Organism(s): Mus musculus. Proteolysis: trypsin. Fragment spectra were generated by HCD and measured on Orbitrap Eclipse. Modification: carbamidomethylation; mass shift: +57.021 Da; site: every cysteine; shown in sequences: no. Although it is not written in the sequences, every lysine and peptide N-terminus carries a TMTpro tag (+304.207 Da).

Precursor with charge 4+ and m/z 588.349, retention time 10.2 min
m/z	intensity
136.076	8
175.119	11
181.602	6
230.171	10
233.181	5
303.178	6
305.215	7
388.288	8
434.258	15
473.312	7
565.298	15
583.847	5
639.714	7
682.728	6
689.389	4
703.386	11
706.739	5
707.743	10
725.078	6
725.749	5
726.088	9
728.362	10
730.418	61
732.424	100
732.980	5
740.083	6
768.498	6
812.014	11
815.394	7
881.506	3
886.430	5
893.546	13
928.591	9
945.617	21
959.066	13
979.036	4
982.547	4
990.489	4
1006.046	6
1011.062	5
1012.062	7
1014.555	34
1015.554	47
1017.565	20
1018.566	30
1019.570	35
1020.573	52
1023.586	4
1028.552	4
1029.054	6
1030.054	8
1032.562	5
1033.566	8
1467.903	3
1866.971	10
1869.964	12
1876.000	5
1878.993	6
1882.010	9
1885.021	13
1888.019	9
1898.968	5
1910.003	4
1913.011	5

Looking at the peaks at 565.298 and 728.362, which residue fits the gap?
The match is tyrosine (Y): gap 163.064, residue mass 163.063.

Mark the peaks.
175.119 -> y1 | 303.178 -> y3 | 945.617 -> y6 | 473.312 -> y6 2+ | 732.980 -> y8 2+ | 768.498 -> y9 2+ | 812.014 -> y10 2+ | 893.546 -> y11 2+ | 959.066 -> y12 2+ | 639.714 -> y12 3+ | 434.258 -> b1 | 565.298 -> b2 | 728.362 -> b3 | 815.394 -> b4 | 886.430 -> b5 | 703.386 -> b7 2+ | 726.088 -> b12 3+ | 928.591 -> y6-NH3 | 583.847 -> precursor-H2O 4+ | 136.076 -> Imm-Y | 305.215 -> cleaved tag

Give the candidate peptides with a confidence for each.
* EMYSASKPLKGAR, confident, 99%

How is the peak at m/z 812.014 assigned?
m/z 812.014 is y10 2+: the last 10 residues (SASKPLKGAR), charge 2+.

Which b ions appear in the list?
b1, b2, b3, b4, b5, b7 and b12.

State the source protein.
Adenosylhomocysteinase (Ahcy, P50247), residues 37 to 49 (other genes whose proteins hold it: 2).

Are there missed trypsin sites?
It contains 1, located after K10.